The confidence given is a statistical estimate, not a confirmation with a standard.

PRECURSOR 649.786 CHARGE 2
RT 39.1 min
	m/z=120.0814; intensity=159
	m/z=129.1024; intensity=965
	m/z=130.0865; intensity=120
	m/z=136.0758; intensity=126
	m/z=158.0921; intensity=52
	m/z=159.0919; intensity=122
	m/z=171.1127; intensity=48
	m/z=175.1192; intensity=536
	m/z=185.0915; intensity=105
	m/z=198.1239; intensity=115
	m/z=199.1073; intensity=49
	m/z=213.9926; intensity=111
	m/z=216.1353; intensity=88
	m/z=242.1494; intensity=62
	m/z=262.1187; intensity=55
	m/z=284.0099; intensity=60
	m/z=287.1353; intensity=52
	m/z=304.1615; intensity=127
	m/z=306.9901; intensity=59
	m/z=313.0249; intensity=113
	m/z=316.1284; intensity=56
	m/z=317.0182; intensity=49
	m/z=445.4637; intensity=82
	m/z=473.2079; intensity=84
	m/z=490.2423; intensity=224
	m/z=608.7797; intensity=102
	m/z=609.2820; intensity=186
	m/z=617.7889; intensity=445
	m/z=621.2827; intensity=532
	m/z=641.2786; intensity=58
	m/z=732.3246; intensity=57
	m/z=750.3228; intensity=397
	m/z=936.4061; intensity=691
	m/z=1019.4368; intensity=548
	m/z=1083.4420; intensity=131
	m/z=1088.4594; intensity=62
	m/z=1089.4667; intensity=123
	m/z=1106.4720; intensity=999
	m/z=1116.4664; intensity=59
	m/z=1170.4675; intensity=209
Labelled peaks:
175.1192 y1 +R
304.1615 y2 +E
490.2423 y3 +W
621.2827 y4 +M
750.3228 y5 +E
936.4061 y6 +W
1083.4420 y7 +M[Oxidation]
1170.4675 y8 +S
216.1353 b2 +KS
158.0921 y1-NH3
287.1353 y2-NH3
1019.4368 y7-CH4SO
1106.4720 y8-CH4SO
198.1239 b2-H2O
199.1073 b2-NH3
617.7889 precursor-CH4SO++
641.2786 precursor-NH3++
316.1284 internal-WE
159.0919 Imm-W
Proposed sequence: KSM[Oxidation]WEMWER
ID confidence: 99%
Modified residues: oxidation on M3
Bond coverage: 8 of 8
From protein: Nuclear receptor ROR-gamma (RORC, P51449)
Protein positions: 311-319
Species: Homo sapiens
Residues the ladder does not order: none

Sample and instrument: The biological source of the sample is Homo sapiens. The proteins were cleaved with trypsin. The fragmentation method was HCD.